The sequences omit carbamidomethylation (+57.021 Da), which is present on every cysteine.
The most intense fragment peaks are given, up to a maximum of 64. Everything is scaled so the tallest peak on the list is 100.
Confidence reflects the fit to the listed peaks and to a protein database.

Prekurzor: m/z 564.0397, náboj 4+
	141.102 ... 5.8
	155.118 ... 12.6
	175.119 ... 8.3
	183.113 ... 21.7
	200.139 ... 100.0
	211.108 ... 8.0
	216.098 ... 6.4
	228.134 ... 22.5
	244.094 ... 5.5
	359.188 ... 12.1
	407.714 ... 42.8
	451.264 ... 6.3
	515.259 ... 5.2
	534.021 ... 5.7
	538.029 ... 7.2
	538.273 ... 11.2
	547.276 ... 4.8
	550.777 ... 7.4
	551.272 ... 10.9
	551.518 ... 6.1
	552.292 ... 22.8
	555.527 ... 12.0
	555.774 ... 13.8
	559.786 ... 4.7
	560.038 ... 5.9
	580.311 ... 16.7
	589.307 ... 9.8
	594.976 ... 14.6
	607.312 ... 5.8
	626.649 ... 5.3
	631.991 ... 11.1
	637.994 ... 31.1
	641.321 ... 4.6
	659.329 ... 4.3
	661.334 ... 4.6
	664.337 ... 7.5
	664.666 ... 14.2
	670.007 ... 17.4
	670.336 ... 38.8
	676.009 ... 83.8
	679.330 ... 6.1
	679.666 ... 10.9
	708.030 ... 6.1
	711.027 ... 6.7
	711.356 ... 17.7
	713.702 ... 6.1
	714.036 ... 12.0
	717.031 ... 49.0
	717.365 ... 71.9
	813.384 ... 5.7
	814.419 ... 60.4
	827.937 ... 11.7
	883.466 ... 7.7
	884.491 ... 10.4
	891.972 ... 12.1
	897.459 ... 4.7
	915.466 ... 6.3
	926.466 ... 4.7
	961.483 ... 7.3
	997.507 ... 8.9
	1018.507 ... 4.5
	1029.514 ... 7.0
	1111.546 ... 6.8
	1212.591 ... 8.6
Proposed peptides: {"NLNEQGLRDIANTPHELYR": "99%"}
Mods: none
Mass error: -0.0 ppm
Bonds covered: 13 of 18
Source protein: Collagen alpha-2(VI) chain (Col6a2, A6JKC0)
Location: 203-221
Taxon: Rattus norvegicus
Neutral mass: 2252.130 Da
Assignments: [(175.119, "y1+"), (200.139, "a2+"), (211.108, "b2-NH3+"), (216.098, "internal NT"), (228.134, "b2+"), (244.094, "internal NE"), (359.188, "y5++"), (407.714, "y6++"), (451.264, "y3+"), (515.259, "y8++"), (550.777, "y9++"), (552.292, "y14+++"), (559.786, "parent-NH3++++"), (560.038, "parent-NH3++++ isotope"), (580.311, "y4+"), (594.976, "y15+++"), (637.994, "y16+++"), (661.334, "b12-NH3++"), (676.009, "y17+++"), (711.356, "b13-H2O++"), (713.702, "y18+++"), (714.036, "y18+++ isotope"), (717.365, "y5+"), (814.419, "y6+"), (827.937, "y14++"), (891.972, "y15++"), (897.459, "y7-H2O+"), (915.466, "y7+"), (1029.514, "y8+")]

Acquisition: The sample was prepared from Rattus norvegicus. The sample: material: decellularized polycaprolactone fiber reinforced biotube. The digest was prepared with trypsin. The measurements used Orbitrap Fusion as the mass spectrometer and HCD for fragmentation.